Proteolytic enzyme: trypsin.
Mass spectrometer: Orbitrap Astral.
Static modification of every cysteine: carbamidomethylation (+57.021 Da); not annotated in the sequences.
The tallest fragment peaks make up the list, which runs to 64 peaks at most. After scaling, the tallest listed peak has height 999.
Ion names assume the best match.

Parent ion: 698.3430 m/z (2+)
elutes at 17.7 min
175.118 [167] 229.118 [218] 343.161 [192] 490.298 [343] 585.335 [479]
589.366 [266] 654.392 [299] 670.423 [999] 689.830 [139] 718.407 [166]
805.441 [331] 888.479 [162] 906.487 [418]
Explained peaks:
m/z 175.12: y1
m/z 229.12: b2
m/z 343.16: b3
m/z 490.30: y4
m/z 589.37: y5
m/z 689.83: precursor-NH3^2
m/z 718.41: y6
m/z 805.44: y7
m/z 888.48: y8-H2O
m/z 906.49: y8
Interpretation: LDNM(ox)TSEVTTLR 99%
Modifications: oxidation on M4
Formula: C56H98N16O23S
Precursor mass error: +0.2 ppm
Cleavages seen: 8 of 11
Observed mass: 1394.671 Da